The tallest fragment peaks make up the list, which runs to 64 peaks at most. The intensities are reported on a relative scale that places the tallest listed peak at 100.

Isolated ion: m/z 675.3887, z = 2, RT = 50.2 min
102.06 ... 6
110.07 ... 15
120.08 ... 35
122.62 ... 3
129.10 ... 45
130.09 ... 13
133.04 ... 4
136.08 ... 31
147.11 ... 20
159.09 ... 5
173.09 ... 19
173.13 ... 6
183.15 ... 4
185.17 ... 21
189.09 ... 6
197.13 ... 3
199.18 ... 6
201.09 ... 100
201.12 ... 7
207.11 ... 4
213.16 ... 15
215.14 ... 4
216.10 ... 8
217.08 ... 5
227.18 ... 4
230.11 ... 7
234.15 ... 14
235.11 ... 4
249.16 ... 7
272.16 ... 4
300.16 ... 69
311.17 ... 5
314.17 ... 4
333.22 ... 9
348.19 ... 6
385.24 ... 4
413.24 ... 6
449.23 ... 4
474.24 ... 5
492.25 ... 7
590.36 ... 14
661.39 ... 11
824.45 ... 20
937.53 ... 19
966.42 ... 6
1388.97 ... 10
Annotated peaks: 201.09 [b2+], 300.16 [b3+], 129.10 [y1-H2O+], 136.08 [Imm-Y], 185.17 [int(VI-CO)], 824.45 [y8+], 147.11 [y1+], 937.53 [y9+], 173.09 [a2+], 213.16 [int(VI)], 590.36 [y6+], 234.15 [y2+], 130.09 [y1-NH3+], 661.39 [y7+], 333.22 [y3+], 216.10 [int(AGS)], 201.12 [int(SL)], 102.06 [Imm-E], 413.24 [b4+], 173.13 [int(SL-CO)], 348.19 [int(IYA)], 199.18 [int(II-CO)], 272.16 [a3+], 385.24 [a4+], 227.18 [int(II)], 235.11 [int(YA)], 207.11 [int(YA-CO)]
Likeliest peptide: AEVIIYAGSLVSK
Conf.: high
Modifications: none; Precursor error: +1.9 ppm; Backbone bonds with an ion: 9 of 12; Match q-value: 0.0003; Protein: Precorrin-4 C(11)-methyltransferase (cobM, S5ZYI0); Residues: 26-38; Order taken from the database: A1-E2, G8-L10

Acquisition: Experimental condition: organism: Treponema pedis; material: cell pellet. Digestion of the proteins employed trypsin. For these measurements the instrument was Q Exactive.